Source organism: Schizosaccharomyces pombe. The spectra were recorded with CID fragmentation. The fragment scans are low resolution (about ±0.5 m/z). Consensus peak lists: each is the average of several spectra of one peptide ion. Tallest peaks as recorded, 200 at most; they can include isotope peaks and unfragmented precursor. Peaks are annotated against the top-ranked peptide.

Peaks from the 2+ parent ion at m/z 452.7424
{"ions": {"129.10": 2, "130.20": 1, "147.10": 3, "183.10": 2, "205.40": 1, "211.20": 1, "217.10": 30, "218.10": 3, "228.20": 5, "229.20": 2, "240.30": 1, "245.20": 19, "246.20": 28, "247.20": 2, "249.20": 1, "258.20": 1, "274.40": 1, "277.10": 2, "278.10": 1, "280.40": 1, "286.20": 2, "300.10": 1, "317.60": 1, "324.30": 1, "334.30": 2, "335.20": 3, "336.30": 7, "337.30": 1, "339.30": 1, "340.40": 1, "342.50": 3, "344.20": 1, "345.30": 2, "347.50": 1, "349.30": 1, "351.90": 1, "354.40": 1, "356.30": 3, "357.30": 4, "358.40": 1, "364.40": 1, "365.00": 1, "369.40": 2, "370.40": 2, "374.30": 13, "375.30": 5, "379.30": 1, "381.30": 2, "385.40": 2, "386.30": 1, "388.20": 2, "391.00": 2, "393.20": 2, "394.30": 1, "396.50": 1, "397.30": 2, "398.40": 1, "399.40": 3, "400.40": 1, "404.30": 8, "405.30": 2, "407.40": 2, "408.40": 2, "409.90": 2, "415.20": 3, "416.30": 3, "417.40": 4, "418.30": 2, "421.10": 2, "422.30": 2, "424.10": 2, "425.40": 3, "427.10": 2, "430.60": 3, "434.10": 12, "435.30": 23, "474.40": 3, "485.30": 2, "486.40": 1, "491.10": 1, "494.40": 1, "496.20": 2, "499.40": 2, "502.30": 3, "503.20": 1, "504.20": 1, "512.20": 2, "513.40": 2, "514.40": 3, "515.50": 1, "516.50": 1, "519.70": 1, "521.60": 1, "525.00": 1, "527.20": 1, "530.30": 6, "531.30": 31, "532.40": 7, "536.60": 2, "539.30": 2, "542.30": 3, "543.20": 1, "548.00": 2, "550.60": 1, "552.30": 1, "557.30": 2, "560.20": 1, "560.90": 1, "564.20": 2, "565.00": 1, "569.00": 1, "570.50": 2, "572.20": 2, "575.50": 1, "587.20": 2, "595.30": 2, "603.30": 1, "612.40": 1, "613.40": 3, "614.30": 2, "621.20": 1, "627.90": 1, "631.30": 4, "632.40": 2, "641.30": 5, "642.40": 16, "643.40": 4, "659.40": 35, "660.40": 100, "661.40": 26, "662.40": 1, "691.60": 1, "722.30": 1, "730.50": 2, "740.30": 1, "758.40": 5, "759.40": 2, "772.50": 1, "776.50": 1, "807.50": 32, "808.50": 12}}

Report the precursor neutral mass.
903.470 Da, calculated as (m/z − 1.00728) × 2.

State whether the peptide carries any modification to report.
No modification to report.

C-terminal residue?
The residue is lysine (K).

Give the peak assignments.
y_1 +K (147.10); y_2 +V (246.20); y_3 +E (375.30); y_4 +V (474.40); y_5 +G (531.30); y_6 +E (660.40); y_7 +F (807.50); y_7²⁺ (404.30); b_2 +PF (245.20); b_3 +E (374.30); b_5 +GV (530.30); b_6 +E (659.40); b_7 +V (758.40); y_3-H2O (357.30); y_5-NH3 (514.40); y_6-H2O (642.40); b_3-H2O (356.30); b_6-H2O (641.30); a_2 (217.10); a_5 (502.30); y_3-H2O+i (358.40); y_5-NH3+i (515.50); y_5+i (532.40); y_6+i (661.40); b_7+i (759.40); y_7+i (808.50)

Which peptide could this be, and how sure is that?
PFEGVEVK (99%)

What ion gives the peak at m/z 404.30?
m/z 404.30 is due to y_7²⁺, that is, the last 7 residues (FEGVEVK), charge 2+.